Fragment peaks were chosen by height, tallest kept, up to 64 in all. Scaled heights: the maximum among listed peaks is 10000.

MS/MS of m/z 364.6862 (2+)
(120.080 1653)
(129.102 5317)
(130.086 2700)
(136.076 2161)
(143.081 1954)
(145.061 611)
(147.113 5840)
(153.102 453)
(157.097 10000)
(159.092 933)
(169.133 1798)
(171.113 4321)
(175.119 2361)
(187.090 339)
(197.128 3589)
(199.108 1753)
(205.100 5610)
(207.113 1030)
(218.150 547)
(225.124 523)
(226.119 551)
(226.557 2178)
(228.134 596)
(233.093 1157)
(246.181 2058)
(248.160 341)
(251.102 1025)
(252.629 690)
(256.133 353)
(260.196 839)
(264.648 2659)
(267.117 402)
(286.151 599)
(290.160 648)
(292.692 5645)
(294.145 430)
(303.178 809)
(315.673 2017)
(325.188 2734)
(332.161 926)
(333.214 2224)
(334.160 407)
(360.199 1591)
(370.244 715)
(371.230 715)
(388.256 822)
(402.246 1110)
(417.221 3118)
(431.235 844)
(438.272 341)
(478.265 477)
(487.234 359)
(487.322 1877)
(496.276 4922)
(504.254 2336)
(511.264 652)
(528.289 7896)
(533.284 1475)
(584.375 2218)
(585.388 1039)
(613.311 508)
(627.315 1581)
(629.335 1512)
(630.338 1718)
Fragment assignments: 175.12 is y_1 +R; 303.18 is y_2 +Q; 360.20 is y_3 +G; 417.22 is y_4 +G; 504.25 is y_5 +S; 252.63 is y_5(2+); 225.12 is b_2 +[-17.0265]-QL; 286.15 is y_2-NH3; 207.11 is b_2-H2O; 294.15 is b_3-H2O; 197.13 is a_2
Candidate: [-17.0265]-QLSGGQR - very likely, 90%
PTMs: cyclisation to pyroglutamate on the N-terminus; Molecular formula: C29H49N11O11; Precursor error: -4.7 ppm; Explained intensity: 14%; Cleavages seen: 5 of 6; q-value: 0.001; Species: Fervidobacterium pennivorans; Neutral mass: 727.358 Da; Order not shown by the fragments: Q1-L2

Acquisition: The sample material stems from Fervidobacterium pennivorans DSM 9078. Conditions of this sample: strain: DSM 9078; genome: CP003260. The enzyme used for digestion was trypsin. Instrument = Orbitrap Exploris 480.